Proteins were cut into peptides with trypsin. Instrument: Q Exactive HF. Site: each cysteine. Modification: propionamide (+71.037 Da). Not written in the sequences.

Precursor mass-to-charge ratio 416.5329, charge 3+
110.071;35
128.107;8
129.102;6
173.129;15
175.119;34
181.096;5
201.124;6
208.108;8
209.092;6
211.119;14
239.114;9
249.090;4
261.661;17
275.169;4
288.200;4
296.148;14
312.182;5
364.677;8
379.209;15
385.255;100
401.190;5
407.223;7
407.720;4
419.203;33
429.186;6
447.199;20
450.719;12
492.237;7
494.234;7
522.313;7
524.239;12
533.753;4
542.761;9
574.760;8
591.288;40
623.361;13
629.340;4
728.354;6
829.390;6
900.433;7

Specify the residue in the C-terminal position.
R, that is, arginine.

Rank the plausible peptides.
{"VTM(+15.99)ATHPDGFR": 0.99}

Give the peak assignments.
591.288 = y5 | 110.071 = immonium H | 175.119 = y1 | 379.209 = y3 | 173.129 = a2 | 211.119 = int(TH-28) | 296.148 = y5^2 | 524.239 = y9^2 | 450.719 = y8^2 | 542.761 = y10-64^2 | 239.114 = int(TH) | 574.760 = y10^2 | 364.677 = y6^2 | 492.237 = y9-64^2 | 494.234 = y4 | 900.433 = y8 | 201.124 = b2 | 829.390 = y7 | 728.354 = y6 | 401.190 = b4-18 | 249.090 = int(TM(+15.99))

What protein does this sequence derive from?
Aspartate dehydrogenase domain-containing protein (ASPDH, A0AAA9RUK0), residues 310 to 320.

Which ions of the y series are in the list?
y1, y3, y4, y5, y6, y7, y8, y9 and y10.

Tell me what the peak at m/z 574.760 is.
Ion y10^2 is the peak at m/z 574.760: the last 10 residues (TMATHPDGFR), charge 2+.